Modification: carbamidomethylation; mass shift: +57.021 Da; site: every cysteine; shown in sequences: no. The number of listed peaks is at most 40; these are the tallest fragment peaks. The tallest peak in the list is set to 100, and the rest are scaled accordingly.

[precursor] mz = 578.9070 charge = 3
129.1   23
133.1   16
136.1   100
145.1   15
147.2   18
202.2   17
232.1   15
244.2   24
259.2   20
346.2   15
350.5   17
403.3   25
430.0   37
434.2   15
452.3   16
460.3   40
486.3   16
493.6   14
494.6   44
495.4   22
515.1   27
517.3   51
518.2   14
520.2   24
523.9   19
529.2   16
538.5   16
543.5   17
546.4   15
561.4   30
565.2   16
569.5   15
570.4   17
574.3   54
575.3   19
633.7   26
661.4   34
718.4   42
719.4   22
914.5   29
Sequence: GGSSYGSGGGSYGSGGGGGGGR - confident, 99%
Modifications: none | Monoisotopic mass: 1733.6990 Da | Precursor error: +0.1 ppm | Share of listed intensity explained: 55% | Bond coverage: 10 of 21 | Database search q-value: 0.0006 | Source protein: Keratin, type II cytoskeletal 1 (KRT1, P04264) | Location: 528-549 | Cleavage: one end was not made by the enzyme | Order taken from the database: G1-Y5, G6-S7, G8-Y12, G21-R22
Interpreted peaks: 136.1 -> Imm-Y, 145.1 -> y3^2 or b4^2, 202.2 -> b3 or y5^2, 232.1 -> y2, 259.2 -> y7^2, 346.2 -> y4, 403.3 -> y5, 434.2 -> b5-H2O, 452.3 -> b5, 460.3 -> y6, 517.3 -> y7, 518.2 -> y7 iso1, 561.4 -> y15-H2O^2, 570.4 -> y15^2, 574.3 -> y8, 575.3 -> y8 iso1, 661.4 -> y9, 718.4 -> y10, 719.4 -> y10 iso1

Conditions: Sample species: Homo sapiens. Recorded for this sample: material: neuron-derived exosomes from blood plasma; clinical group: Parkinson disease; extract: L1CAM immunocapture, S-trap tryptic digest. The proteins were cleaved with trypsin. Mass spectrometer: Orbitrap Fusion. Fragmentation method: HCD. Fragment tolerance: 0.5 m/z.